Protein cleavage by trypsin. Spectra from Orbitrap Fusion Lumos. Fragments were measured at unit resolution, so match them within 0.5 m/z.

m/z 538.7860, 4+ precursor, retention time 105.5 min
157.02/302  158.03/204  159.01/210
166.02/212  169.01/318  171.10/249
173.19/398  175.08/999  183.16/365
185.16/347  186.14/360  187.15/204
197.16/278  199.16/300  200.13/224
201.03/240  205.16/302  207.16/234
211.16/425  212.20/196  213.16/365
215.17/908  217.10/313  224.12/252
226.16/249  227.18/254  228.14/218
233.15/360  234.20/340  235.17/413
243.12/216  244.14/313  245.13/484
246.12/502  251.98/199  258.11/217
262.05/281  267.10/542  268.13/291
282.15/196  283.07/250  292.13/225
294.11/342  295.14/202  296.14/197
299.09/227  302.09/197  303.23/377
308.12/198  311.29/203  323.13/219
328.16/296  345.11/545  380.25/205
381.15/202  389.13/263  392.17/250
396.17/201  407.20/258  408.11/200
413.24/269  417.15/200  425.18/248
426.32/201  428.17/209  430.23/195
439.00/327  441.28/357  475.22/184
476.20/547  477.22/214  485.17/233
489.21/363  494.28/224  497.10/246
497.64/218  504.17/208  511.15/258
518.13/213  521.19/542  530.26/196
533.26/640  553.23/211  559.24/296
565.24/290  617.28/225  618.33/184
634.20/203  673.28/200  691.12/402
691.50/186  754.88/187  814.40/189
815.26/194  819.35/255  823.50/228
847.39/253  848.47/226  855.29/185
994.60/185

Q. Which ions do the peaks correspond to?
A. 175.08 y1 +R | 345.11 y3 +GL | 173.19 y3++ | 476.20 y4 +M | 533.26 y5 +G | 267.10 y5++ | 634.20 y6 +T | 847.39 y9 +GVG | 497.64 y10++ +F | 205.16 b2 +FG | 262.05 b3 +G | 157.02 y1-H2O | 617.28 y6-NH3 | 428.17 b5-H2O | 477.22 y4 M+1

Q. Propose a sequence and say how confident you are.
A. {"FGGPSVKDEKLFGVGTGMGLR": 0.99}

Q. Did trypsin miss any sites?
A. 2, namely after K7 and K10.

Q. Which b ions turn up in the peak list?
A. b2 and b3.

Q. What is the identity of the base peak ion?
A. That peak, m/z 175.08, is y1: the last residue (R), charge 1+.